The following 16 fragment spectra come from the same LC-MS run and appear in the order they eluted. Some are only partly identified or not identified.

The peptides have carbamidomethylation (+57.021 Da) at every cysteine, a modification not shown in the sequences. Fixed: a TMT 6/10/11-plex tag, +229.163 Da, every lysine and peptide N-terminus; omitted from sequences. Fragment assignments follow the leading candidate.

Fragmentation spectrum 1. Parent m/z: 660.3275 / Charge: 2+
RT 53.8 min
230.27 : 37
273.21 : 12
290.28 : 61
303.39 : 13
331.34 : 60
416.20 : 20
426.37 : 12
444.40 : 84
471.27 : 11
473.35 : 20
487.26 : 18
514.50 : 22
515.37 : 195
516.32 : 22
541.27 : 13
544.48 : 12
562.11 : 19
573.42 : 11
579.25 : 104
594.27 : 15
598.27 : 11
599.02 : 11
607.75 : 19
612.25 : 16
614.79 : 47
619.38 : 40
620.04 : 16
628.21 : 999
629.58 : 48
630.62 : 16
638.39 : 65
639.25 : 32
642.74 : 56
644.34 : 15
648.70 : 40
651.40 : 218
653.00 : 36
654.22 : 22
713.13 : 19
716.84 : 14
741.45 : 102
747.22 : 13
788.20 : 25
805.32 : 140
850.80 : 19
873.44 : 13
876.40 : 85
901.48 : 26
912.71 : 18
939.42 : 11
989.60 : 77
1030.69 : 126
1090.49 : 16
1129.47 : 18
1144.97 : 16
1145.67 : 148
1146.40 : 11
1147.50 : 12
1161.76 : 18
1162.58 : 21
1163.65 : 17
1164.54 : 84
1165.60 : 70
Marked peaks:
290.28 y2 +DR
579.25 y4 +CQ[Deamidated]
805.32 y6 +PE
876.40 y7 +A
989.60 y8 +L
331.34 b1 +T
444.40 b2 +L
515.37 b3 +A
741.45 b5 +PE
901.48 b6 +C
1030.69 b7 +Q[Deamidated]
1145.67 b8 +D
416.20 a2
651.40 precursor-H2O++
516.32 b3 isotope
Best hit: TLAPECQ[Deamidated]DR (0.99)
Chemical formula: C51[13C]4H91N14[15N]O20S
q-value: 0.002
Source protein: Narbonolide/10-deoxymethynolide synthase PikA1 (PAPYR_8948, A0ABQ8U9J5)
Measured neutral mass: 1318.640 Da
Residues whose order the peaks leave open: P4-E5

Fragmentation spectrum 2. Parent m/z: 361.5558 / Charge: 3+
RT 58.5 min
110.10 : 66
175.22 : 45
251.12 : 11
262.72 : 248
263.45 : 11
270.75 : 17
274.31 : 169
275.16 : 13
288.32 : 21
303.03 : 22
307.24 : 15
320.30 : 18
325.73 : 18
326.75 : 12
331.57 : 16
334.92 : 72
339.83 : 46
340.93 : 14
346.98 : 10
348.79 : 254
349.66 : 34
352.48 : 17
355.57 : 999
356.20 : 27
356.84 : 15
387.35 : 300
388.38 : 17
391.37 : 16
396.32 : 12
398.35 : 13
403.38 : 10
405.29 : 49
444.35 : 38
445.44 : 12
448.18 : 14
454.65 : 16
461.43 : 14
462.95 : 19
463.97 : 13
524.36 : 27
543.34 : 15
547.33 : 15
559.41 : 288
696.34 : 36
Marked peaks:
175.22 y1 +R
274.31 y2 +V
387.35 y3 +L
524.36 y4 +H
262.72 y4++
444.35 b2 +TL
559.41 b3 +N[Deamidated]
696.34 b4 +H
348.79 b4++
405.29 b5++ +L
339.83 b4-H2O++
355.57 precursor-H2O+++
110.10 H immonium
388.38 y3 isotope
445.44 b2 isotope
Best hit: TLN[Deamidated]HLVR (0.99)
Chemical formula: C45[13C]4H84N13[15N]O13
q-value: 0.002
Source protein: Luminal-binding protein 4 (PAPYR_3039, A0ABQ8UTB7)
Measured neutral mass: 1081.646 Da
Residues whose order the peaks leave open: T1-L2

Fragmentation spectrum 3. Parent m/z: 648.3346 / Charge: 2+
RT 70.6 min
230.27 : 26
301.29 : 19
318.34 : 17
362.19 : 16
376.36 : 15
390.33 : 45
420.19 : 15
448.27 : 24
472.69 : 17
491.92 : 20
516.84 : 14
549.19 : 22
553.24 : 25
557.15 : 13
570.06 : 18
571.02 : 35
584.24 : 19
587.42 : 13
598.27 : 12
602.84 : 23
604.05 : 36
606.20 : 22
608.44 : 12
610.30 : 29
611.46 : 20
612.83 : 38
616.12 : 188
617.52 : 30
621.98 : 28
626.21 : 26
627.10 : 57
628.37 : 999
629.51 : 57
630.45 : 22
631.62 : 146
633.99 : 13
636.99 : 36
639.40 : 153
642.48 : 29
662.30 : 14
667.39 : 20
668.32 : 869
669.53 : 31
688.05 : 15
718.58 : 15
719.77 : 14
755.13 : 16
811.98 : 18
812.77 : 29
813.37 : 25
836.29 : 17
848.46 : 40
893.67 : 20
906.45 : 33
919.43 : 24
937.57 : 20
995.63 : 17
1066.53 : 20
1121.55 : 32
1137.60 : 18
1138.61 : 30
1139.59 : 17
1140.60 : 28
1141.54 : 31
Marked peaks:
628.37 y6
906.45 y8 +YD
390.33 b1 +C
553.24 b2 +Y
668.32 b3 +D
937.57 b6 +PAT
1121.55 b8 +IA
610.30 y6-H2O
919.43 b6-H2O
639.40 precursor-H2O++
629.51 y6 isotope
Best hit: CYDPATIAR (0.98)
Chemical formula: C53[13C]4H91N14[15N]O17S
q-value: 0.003
Source protein: Phosphoglucomutase (PAPYR_2084, A0ABQ8UQT0)
Measured neutral mass: 1294.655 Da
Specificity: one end was not made by the enzyme
Residues whose order the peaks leave open: P4-T6, I7-A8

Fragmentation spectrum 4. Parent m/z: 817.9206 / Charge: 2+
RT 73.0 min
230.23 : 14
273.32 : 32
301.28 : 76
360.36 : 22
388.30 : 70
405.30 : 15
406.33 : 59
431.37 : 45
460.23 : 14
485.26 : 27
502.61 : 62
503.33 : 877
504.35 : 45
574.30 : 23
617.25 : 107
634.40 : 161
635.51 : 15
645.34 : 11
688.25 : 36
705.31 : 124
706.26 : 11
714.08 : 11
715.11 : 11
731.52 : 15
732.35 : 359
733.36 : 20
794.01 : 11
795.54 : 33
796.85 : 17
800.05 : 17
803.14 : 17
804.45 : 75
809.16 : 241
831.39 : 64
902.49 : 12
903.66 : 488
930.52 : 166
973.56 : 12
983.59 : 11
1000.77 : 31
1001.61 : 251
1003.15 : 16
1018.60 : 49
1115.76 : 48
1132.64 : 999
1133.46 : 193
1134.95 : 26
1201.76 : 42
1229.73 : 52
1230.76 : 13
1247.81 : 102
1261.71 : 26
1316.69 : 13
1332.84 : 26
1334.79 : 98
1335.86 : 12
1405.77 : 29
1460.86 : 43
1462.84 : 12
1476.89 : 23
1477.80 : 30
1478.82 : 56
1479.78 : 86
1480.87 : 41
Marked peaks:
634.40 y5
705.31 y6 +A
804.45 y7 +V
903.66 y8 +V
1018.60 y9 +D
1132.64 y10 +N
1247.81 y11 +N[Deamidated]
1334.79 y12 +S
301.28 b1 +A
388.30 b2 +S
503.33 b3 +N[Deamidated]
617.25 b4 +N
732.35 b5 +D
831.39 b6 +V
930.52 b7 +V
1001.61 b8 +A
1261.71 b10 +PY
1332.84 b11 +A
1460.86 b12 +Q
1229.73 y11-H2O
1316.69 y12-H2O
485.26 b3-H2O
983.59 b8-H2O
273.32 a1
360.36 a2
809.16 precursor-H2O++
504.35 b3 isotope
635.51 y5 isotope
706.26 y6 isotope
733.36 b5 isotope
1133.46 y10 isotope
1230.76 y11-H2O isotope
1335.86 y12 isotope
Best hit: ASN[Deamidated]NDVVAPYAQR (0.90) / ASNN[Deamidated]DVVAPYAQR (0.10)
The doubt is over which residue is modified.
Chemical formula: C67[13C]4H112N19[15N]O24
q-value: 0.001
Source protein: Glutamate dehydrogenase (PAPYR_7442, A0ABQ8UCY7)
Measured neutral mass: 1633.827 Da
Residues whose order the peaks leave open: P9-Y10

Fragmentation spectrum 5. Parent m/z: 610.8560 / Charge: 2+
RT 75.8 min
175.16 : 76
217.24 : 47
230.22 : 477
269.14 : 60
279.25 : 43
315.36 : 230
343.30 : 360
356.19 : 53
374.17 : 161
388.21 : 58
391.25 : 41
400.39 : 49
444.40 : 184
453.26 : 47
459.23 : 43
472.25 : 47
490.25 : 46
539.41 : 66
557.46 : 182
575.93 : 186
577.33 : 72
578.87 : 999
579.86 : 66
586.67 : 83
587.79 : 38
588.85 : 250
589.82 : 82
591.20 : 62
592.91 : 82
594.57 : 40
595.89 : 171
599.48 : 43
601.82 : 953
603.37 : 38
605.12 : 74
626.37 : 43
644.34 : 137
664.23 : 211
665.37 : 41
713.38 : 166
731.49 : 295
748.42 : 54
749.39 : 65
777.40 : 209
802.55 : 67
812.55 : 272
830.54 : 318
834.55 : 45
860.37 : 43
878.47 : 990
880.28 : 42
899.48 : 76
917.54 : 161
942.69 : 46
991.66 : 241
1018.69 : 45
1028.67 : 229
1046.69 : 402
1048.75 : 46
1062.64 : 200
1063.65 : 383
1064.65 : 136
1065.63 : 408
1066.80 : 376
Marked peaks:
175.16 y1 +R
391.25 y3 +SE
490.25 y4 +V
577.33 y5 +S
664.23 y6 +S
777.40 y7 +I
878.47 y8 +T
343.30 b1 +I
444.40 b2 +T
557.46 b3 +I
644.34 b4 +S
731.49 b5 +S
830.54 b6 +V
917.54 b7 +S
1046.69 b8 +E
374.17 y3-NH3
472.25 y4-H2O
539.41 b3-H2O
626.37 b4-H2O
713.38 b5-H2O
812.55 b6-H2O
899.48 b7-H2O
1028.67 b8-H2O
315.36 a1
802.55 a6
1018.69 a8
601.82 precursor-H2O++
665.37 y6 isotope
Best hit: ITISSVSER (0.99)
Chemical formula: C49[13C]4H94N13[15N]O18
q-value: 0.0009
Source protein: 40S ribosomal protein S25 (PAPYR_1812, A0ABQ8UUD8)
Measured neutral mass: 1219.697 Da
Specificity: one end was not made by the enzyme
Residues whose order the peaks leave open: none

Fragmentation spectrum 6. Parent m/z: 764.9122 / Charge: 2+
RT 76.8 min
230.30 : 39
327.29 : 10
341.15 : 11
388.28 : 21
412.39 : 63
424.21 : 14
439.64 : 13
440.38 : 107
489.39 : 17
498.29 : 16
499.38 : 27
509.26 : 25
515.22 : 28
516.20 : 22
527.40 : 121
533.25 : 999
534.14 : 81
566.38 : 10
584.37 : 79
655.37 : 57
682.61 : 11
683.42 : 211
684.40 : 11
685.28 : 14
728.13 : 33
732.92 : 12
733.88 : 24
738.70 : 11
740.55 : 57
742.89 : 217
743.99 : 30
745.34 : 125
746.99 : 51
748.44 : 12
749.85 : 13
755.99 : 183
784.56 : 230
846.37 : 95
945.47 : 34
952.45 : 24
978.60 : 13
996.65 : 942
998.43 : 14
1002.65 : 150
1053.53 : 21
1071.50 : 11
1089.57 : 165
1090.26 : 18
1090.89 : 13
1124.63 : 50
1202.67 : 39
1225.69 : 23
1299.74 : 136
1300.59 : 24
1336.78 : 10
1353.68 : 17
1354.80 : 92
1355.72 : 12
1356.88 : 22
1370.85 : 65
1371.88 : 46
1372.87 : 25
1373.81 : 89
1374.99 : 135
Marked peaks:
533.25 y5
745.34 y7 +PD
846.37 y8 +T
945.47 y9 +V
1002.65 y10 +G
1089.57 y11 +S
1202.67 y12 +L
327.29 b1 +P
440.38 b2 +L
527.40 b3 +S
584.37 b4 +G
683.42 b5 +V
784.56 b6 +T
996.65 b8 +PD
1053.53 b9 +G
1124.63 b10 +A
1225.69 b11 +T
1354.80 b12 +E
388.28 y3-NH3
515.22 y5-H2O
509.26 b3-H2O
566.38 b4-H2O
978.60 b8-H2O
1336.78 b12-H2O
412.39 a2
499.38 a3
655.37 a5
755.99 precursor-H2O++
534.14 y5 isotope
684.40 b5 isotope
1355.72 b12 isotope
Best hit: PLSGVTPDGATER (0.99)
Chemical formula: C62[13C]4H110N17[15N]O23
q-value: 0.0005
Source protein: Ribonuclease TUDOR 1 (PAPYR_394, A0ABQ8UVL2)
Measured neutral mass: 1527.810 Da
Residues whose order the peaks leave open: P7-D8

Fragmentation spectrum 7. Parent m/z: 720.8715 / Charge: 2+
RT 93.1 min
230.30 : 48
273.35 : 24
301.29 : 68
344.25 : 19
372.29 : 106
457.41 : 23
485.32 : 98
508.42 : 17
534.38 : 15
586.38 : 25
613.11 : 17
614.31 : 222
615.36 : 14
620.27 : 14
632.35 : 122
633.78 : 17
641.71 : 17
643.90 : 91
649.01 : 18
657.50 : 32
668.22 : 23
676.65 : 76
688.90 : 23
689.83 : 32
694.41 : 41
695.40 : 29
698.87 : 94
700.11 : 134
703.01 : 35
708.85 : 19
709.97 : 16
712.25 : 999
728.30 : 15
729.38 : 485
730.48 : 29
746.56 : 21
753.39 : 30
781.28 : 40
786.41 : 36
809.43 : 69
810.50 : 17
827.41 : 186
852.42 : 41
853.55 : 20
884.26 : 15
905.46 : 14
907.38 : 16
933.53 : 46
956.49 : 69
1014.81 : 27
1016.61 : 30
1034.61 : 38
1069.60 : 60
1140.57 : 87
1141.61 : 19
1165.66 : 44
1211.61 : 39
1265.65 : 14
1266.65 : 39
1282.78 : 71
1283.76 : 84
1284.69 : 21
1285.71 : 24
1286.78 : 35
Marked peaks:
827.41 y7
956.49 y8 +E
1069.60 y9 +L
1140.57 y10 +A
301.29 b1 +A
372.29 b2 +A
485.32 b3 +L
614.31 b4 +E
729.38 b5 +N[Deamidated]
786.41 b6 +G
933.53 b7 +F
1034.61 b8 +T
1165.66 b9 +M
1266.65 b10 +T
694.41 y6-H2O
809.43 y7-H2O
1016.61 b8-H2O
273.35 a1
344.25 a2
457.41 a3
586.38 a4
615.36 b4 isotope
730.48 b5 isotope
810.50 y7-H2O isotope
1141.61 y10 isotope
Best hit: AALEN[Deamidated]GFTMTR (0.99)
Chemical formula: C59[13C]4H102N15[15N]O20S
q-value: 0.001
Source protein: CN hydrolase domain-containing protein (PAPYR_8887, A0ABQ8U9Q8)
Measured neutral mass: 1439.728 Da
Residues whose order the peaks leave open: none

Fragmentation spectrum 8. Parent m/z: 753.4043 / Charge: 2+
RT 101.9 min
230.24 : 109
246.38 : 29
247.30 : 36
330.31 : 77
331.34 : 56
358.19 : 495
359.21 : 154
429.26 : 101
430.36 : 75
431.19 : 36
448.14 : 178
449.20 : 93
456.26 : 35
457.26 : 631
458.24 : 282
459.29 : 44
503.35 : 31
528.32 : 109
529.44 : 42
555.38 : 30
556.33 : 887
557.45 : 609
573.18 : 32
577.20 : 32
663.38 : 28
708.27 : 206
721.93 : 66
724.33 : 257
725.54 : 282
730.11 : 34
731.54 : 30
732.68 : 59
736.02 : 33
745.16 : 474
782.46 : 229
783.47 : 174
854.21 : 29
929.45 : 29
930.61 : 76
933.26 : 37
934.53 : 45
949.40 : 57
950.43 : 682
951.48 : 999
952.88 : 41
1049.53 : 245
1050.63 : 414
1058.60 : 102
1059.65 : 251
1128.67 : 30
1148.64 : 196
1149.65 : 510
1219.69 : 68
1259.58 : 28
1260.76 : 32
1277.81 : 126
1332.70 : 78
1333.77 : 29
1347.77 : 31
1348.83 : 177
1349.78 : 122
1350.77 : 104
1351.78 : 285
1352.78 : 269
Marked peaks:
448.14 y3 +CLR
577.20 y4 +E
724.33 y5 +F
950.43 y7 +PQ[Deamidated]
1049.53 y8 +V
1148.64 y9 +V
358.19 b1 +Q
457.26 b2 +V
556.33 b3 +V
782.46 b5 +PQ[Deamidated]
929.45 b6 +F
1058.60 b7 +E
330.31 a1
429.26 a2
528.32 a3
359.21 b1 isotope
Best hit: QVVPQ[Deamidated]FECLR (0.98)
Chemical formula: C64[13C]4H109N16[15N]O19S
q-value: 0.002
Source protein: C2H2-type domain-containing protein (PAPYR_4384, A0ABQ8UMF1)
Measured neutral mass: 1504.794 Da
Residues whose order the peaks leave open: P4-Q5, C8-R10

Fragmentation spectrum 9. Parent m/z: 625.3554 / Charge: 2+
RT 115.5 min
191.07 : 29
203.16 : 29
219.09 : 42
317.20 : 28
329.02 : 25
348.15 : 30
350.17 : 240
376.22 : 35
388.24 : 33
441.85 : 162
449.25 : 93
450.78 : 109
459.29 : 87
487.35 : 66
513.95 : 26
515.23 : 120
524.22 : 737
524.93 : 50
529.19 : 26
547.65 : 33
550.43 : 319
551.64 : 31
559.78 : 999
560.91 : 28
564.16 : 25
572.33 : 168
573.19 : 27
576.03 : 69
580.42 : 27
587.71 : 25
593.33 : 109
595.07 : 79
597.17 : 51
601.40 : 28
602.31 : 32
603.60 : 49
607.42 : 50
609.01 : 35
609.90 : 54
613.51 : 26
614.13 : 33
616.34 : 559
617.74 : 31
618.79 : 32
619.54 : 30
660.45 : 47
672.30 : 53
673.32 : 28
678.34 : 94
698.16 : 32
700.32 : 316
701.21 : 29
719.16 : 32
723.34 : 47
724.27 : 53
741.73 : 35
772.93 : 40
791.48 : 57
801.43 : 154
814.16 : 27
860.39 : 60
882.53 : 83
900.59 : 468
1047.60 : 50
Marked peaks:
203.16 y2 +AL
350.17 y3 +M[Oxidation]
449.25 y4 +V
550.43 y5 +T
678.34 y7 +GA
791.48 y8 +L
317.20 b1 +S
388.24 b2 +A
459.29 b3 +A
572.33 b4 +L
700.32 b6 +GA
801.43 b7 +T
900.59 b8 +V
1047.60 b9 +M[Oxidation]
882.53 b8-H2O
601.40 a5
616.34 precursor-H2O++
573.19 b4 isotope
701.21 b6 isotope
Best hit: SAALGATVM[Oxidation]AL (0.99)
Chemical formula: C51[13C]4H97N12[15N]O17S
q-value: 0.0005
Source protein: Membrane carrier 4 (PAPYR_9238, M4QWA2)
Measured neutral mass: 1248.696 Da
Specificity: one end was not made by the enzyme
Residues whose order the peaks leave open: G5-A6, A10-L11

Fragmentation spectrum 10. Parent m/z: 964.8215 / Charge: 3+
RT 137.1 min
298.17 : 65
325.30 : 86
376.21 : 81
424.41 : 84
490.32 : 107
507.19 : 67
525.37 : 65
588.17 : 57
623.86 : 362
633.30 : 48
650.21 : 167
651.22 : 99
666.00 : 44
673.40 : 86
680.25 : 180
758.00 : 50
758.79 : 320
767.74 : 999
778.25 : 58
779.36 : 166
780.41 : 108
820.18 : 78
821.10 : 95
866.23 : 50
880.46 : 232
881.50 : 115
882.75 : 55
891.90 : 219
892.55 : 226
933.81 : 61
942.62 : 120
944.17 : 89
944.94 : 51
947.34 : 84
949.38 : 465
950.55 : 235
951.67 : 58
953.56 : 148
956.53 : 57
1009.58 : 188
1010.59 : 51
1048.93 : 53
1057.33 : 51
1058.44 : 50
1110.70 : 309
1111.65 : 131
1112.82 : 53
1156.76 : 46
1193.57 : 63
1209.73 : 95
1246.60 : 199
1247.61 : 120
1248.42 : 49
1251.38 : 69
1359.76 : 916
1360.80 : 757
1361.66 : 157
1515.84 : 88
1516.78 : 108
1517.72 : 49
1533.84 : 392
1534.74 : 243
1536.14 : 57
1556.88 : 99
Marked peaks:
376.21 y1 +K
490.32 y2 +N
650.21 y3 +C
779.36 y4 +E
880.46 y5 +T
1009.58 y6 +Q[Deamidated]
1209.73 y8 +VT
1533.84 y11 +PVQ
767.74 y11++
673.40 b4
949.38 b6 +FE
1246.60 b9 +PEA
623.86 b9++
1359.76 b10 +I
680.25 b10++
891.90 b14++
942.62 b15++ +T
633.30 y3-NH3
1516.78 y11-NH3
1110.70 y7 or y17++
780.41 y4 isotope
881.50 y5 isotope
950.55 b6 isotope
1010.59 y6 isotope
1247.61 b9 isotope
1360.80 b10 isotope
1517.72 y11-NH3 isotope
1534.74 y11 isotope
Best hit: EGWAFEPEAIPVQVTQ[Deamidated]TECNK (0.98)
Chemical formula: C123[13C]8H200N28[15N]2O41S
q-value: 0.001
Source protein: Nodal modulator 3 (PAPYR_3891, A0ABQ8UQM5)
Measured neutral mass: 2891.443 Da
Residues whose order the peaks leave open: E1-A4, F5-E6, P7-A9, P11-Q13

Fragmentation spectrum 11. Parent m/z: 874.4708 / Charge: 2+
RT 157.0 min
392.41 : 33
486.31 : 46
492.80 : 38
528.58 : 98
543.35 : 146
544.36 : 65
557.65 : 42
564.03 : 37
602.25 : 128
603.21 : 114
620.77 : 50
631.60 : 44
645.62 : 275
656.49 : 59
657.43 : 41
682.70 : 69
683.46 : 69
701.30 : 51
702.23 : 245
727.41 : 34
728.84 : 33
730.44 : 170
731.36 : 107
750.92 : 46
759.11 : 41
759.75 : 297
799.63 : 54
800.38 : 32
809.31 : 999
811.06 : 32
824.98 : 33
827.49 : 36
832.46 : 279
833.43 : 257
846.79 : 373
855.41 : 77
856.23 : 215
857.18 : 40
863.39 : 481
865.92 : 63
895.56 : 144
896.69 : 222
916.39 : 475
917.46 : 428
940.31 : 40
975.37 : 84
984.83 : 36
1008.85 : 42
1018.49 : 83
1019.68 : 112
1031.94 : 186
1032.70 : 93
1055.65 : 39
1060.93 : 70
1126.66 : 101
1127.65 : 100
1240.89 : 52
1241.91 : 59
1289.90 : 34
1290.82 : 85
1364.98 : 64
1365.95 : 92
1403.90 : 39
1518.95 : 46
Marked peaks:
832.46 y7
1018.49 y9 +GE
730.44 b5
916.39 b7 +GE
1126.66 b9 +PL
Best hit: EQGSVGEPLYLDVL (0.75) / anything else (0.25)
Measured neutral mass: 1746.927 Da

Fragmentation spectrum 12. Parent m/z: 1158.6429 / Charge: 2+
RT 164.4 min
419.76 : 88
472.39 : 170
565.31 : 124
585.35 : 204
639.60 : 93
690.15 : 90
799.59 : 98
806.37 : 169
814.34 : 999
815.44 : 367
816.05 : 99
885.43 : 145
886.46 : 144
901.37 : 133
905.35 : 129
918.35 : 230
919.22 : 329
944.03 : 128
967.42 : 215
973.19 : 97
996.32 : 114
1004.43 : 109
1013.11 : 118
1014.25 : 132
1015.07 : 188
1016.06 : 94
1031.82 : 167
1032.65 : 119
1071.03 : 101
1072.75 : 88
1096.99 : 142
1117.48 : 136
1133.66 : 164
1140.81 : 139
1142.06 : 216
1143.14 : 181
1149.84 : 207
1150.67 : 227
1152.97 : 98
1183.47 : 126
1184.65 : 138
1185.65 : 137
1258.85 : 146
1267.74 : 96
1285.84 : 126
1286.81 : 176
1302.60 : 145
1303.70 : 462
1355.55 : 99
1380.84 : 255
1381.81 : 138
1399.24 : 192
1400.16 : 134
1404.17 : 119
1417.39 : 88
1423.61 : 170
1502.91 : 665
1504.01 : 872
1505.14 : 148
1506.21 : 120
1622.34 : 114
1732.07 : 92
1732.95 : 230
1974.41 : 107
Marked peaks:
918.35 y8
1031.82 y9 +L
1302.60 y12 +GLT
1502.91 y14 +SL
1732.07 y16 +ND
472.39 b2 +NQ
585.35 b3 +L
814.34 b5 +ND
901.37 b6 +S
1184.65 b9 +LGL
1285.84 b10 +T
1267.74 b10-H2O
1380.84 b11-H2O
1149.84 precursor-H2O++
815.44 b5 isotope
1032.65 y9 isotope
Best hit: NQLNDSLGLTLPASLLFDR (0.90)
Chemical formula: C100[13C]4H171N26[15N]O32
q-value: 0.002
Source protein: Narbonolide/10-deoxymethynolide synthase PikA1 (PAPYR_8948, A0ABQ8U9J5)
Measured neutral mass: 2315.271 Da
Residues whose order the peaks leave open: N1-Q2, N4-D5, G8-L9, P12-R19

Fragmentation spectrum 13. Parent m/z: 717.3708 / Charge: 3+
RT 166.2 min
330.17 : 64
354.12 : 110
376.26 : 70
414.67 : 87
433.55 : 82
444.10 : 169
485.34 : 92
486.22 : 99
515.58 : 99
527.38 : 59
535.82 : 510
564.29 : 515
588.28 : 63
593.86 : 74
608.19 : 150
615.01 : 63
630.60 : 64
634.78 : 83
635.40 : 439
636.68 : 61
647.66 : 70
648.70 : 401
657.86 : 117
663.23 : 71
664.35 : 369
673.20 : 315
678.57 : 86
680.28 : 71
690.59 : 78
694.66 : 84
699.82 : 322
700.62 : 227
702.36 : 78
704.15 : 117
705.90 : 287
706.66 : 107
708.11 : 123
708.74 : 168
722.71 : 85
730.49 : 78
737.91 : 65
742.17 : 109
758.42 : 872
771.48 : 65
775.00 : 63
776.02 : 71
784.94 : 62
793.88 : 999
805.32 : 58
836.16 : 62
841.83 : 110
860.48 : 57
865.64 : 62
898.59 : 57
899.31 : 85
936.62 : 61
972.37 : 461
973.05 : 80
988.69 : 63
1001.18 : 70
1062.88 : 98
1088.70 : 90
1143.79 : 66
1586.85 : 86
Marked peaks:
354.12 y3 +FGM
564.29 y5 +PL
635.40 y6 +A
805.32 y8 +VA
486.22 b3 +GAQ
742.17 b7
1088.70 b10 +CSV
588.28 b11++ +S
673.20 b13++ +GL
722.71 b14++ +V
758.42 b15++ +A
1586.85 b16 +A
793.88 b16++
899.31 b18++ +PL
972.37 b19++ +F
1001.18 b20++ +G
535.82 b10-H2O++
664.35 b13-H2O++
784.94 b16-H2O++
330.17 a2
Best hit: GAQGAGACSVSGLVAAPLFGM (0.90)
Chemical formula: C90[13C]4H153N24[15N]O28S2
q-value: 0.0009
Source protein: Narbonolide/10-deoxymethynolide synthase PikA1 (PAPYR_8948, A0ABQ8U9J5)
Measured neutral mass: 2149.091 Da
Specificity: one end was not made by the enzyme
Residues whose order the peaks leave open: G1-Q3, G4-A7, C8-V10, G12-L13, P17-L18

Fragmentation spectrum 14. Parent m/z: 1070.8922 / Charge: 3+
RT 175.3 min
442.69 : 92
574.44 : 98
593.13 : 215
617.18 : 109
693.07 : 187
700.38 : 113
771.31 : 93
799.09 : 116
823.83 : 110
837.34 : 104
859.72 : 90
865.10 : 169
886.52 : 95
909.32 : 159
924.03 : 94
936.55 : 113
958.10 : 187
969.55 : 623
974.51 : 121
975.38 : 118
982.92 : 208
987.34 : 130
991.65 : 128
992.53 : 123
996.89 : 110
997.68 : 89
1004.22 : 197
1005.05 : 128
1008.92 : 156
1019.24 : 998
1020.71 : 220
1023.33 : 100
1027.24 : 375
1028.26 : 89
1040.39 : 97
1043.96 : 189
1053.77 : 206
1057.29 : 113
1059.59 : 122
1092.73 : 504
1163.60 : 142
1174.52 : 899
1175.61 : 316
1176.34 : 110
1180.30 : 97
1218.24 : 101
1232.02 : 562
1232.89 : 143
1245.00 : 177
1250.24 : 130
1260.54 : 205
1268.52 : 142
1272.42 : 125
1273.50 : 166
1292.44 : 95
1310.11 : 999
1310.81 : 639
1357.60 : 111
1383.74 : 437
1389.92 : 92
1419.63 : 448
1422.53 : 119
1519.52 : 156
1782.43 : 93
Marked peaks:
593.13 y6
1027.24 y10
1174.52 y11 +F
1273.50 y12 +V
1163.60 y21++
693.07 b10++
969.55 b15++
1019.24 b16++ +V
1092.73 b17++ +F
1232.02 b19++ +YD
1260.54 b20++ +G
1310.11 b21++ +V
1383.74 b22++ +F
1028.26 y10 isotope
1175.61 y11 isotope
Best hit: LVVCALPVFRPNDNIVFYDGVFAGQGN (0.90)
Chemical formula: C145[13C]4H225N36[15N]O40S
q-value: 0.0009
Source protein: DNA mismatch repair protein MutS (PAPYR_760, A0ABQ8UV48)
Measured neutral mass: 3209.655 Da
Specificity: one end was not made by the enzyme
Residues whose order the peaks leave open: L1-L6, P7-R10, P11-I15, Y18-D19, A23-N27

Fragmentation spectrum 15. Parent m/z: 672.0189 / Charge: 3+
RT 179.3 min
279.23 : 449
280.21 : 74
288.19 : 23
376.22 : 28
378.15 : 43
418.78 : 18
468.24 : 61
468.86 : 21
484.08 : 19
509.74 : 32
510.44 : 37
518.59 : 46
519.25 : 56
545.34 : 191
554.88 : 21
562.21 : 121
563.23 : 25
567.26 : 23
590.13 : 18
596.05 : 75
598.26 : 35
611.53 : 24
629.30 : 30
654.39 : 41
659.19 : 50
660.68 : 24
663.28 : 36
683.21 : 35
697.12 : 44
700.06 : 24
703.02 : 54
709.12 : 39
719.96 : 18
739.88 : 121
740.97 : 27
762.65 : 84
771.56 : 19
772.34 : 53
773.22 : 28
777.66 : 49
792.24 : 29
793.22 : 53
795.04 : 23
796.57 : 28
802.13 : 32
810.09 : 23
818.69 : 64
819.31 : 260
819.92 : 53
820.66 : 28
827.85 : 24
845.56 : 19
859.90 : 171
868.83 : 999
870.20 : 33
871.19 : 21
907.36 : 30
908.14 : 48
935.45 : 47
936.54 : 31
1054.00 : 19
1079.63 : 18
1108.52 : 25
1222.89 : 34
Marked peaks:
279.23 y2 +PY
378.15 y3 +V
792.24 y7
907.36 y8 +D
1079.63 y10 +TA
659.19 b4
772.34 b5 +L
935.45 b6 +Y
762.65 b12++
819.31 b13++ +L
868.83 b14++ +V
545.34 b8-H2O++
859.90 b14-H2O++ or b14-NH3++
773.22 b5 isotope
936.54 b6 isotope
Best hit: SVQDLYTADPFGLVPY (0.90)
Chemical formula: C92[13C]4H141N18[15N]O28
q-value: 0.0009
Source protein: G domain-containing protein (PAPYR_382, A0ABQ8UYD6)
Measured neutral mass: 2013.035 Da
Specificity: one end was not made by the enzyme
Residues whose order the peaks leave open: S1-D4, T7-A8, P10-G12, P15-Y16

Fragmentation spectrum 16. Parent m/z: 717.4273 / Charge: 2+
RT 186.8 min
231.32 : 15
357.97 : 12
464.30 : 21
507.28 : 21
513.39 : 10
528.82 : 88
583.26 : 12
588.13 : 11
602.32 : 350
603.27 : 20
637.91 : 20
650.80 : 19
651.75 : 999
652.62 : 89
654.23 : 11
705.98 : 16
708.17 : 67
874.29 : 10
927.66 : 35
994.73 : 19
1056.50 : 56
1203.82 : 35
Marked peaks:
507.28 y4
927.66 b6
1056.50 b7 +E
1203.82 b8 +F
Best hit: QLIETIEFVL (0.90)
Chemical formula: C65[13C]4H113N12[15N]O19
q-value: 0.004
Source protein: V-type proton ATPase subunit a (PAPYR_10425, A0ABQ8U8U1)
Measured neutral mass: 1432.840 Da
Specificity: one end was not made by the enzyme
Residues whose order the peaks leave open: Q1-I6, V9-L10

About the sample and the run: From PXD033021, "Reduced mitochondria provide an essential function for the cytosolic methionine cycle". Species of origin: Paratrimastix pyriformis. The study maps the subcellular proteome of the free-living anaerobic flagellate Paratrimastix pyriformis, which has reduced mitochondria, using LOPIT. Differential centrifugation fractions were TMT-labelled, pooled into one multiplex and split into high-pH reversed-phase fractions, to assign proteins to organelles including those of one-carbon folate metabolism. Experimental condition: material: cells; tmt channels: differential centrifugation subcellular fractions (LOPIT). The enzyme used for digestion was trypsin. Setup: Orbitrap Fusion, CID. Fragments were measured at unit resolution, so match them within 0.5 m/z.